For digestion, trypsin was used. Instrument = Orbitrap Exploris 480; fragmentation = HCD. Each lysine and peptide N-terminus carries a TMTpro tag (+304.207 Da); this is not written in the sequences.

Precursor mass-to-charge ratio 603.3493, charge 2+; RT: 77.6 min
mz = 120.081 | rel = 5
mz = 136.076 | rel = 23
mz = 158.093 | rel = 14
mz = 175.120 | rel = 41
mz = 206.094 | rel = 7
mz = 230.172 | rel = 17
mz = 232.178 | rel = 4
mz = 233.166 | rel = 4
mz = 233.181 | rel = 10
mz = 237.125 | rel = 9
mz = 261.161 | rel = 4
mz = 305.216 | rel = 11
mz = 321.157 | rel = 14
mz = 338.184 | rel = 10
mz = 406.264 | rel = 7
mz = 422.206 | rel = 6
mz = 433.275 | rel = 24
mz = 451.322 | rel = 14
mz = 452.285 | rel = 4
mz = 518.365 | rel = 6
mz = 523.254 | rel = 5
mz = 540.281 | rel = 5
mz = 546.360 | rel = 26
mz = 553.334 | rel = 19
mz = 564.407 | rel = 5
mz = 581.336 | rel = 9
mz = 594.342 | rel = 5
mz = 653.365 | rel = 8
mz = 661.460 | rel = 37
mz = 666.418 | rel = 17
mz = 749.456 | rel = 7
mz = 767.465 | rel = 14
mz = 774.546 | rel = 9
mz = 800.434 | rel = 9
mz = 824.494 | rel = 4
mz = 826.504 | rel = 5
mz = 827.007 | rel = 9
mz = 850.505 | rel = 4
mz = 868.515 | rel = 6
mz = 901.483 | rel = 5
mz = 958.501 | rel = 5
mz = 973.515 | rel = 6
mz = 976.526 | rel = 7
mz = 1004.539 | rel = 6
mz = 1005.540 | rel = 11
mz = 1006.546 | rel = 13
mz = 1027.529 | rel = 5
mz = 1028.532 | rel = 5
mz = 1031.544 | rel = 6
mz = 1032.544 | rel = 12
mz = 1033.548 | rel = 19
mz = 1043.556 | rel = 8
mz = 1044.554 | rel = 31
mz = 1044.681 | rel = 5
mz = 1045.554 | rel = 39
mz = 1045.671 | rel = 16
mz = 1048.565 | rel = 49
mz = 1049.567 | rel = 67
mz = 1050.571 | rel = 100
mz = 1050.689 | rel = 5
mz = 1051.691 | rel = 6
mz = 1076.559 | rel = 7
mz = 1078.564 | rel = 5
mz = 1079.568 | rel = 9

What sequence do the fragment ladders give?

Precursor neutral mass is 1204.684 Da (m/z 603.3493, charge state 2+).

The y ions, taken from the C-terminus, build up from water plus a proton (19.018):
y1 175.120: +156.102 = R
y2 338.184: +163.064 = Y
y4 540.281: +202.097 = possibly A + M, or C + V, or T + T
y5 653.365: +113.084 = L/I
y6 800.434: +147.069 = F
What remains between the final y ion and the whole peptide (MH+)? 405.26 = T with the terminal +304.21

Start at 1.007 (a proton) and follow the b series from the N-terminus:
b1 406.264: +405.257 = T with the terminal +304.21
b2 553.334: +147.070 = F
b3 666.418: +113.084 = L/I
b4 767.465: +101.047 = T
b5 868.515: +101.050 = T
Gap between the last b ion and the whole peptide (MH+, less water): 319.17 = possibly R + Y

The matched sequence, TFLTTYR, has a theoretical mass of 1204.678 Da. These steps cannot tell L from I.

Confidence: 0.99
Ion assignments:
- imm F, 120.081
- imm Y, 136.076
- y1-NH3, 158.093
- y1, 175.120
- tag ion, 305.216
- y2-NH3, 321.157
- y2, 338.184
- b1, 406.264
- y3-NH3, 422.206
- y4-NH3, 523.254
- y4, 540.281
- b2, 553.334
- p-H2O++, 594.342
- y5, 653.365
- b3, 666.418
- b4-H2O, 749.456
- b4, 767.465
- y6, 800.434
- b5-H2O, 850.505
- b5, 868.515